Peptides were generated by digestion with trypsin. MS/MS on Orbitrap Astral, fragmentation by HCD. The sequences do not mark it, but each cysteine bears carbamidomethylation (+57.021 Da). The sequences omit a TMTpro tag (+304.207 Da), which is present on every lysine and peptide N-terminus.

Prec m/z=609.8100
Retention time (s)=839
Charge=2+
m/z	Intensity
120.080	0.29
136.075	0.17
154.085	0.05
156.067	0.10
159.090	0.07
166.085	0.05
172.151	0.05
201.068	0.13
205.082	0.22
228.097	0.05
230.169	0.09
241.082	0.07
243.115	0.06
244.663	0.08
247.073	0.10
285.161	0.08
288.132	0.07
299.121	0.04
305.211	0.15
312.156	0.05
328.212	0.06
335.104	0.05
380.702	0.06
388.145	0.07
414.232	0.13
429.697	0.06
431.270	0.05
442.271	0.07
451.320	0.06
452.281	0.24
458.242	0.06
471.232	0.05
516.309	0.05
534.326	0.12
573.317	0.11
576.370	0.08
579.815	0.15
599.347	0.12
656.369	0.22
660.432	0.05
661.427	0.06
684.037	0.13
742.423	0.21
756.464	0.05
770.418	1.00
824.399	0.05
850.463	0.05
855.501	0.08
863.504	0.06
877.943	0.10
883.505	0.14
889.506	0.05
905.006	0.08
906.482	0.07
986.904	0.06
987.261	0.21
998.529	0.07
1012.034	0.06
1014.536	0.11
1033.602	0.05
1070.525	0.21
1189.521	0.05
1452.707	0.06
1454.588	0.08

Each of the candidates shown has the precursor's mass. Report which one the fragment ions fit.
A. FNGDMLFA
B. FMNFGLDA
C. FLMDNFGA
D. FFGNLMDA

D, peptide FFGNLMDA.

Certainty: very strong, 98%
Fragment annotation: imm(F) 120.080, y2 205.082, intact tag 305.211, b1 452.281, b2 599.347, b3 656.369, a4 742.423, b4 770.418, a5 855.501, b5 883.505, b6 1014.536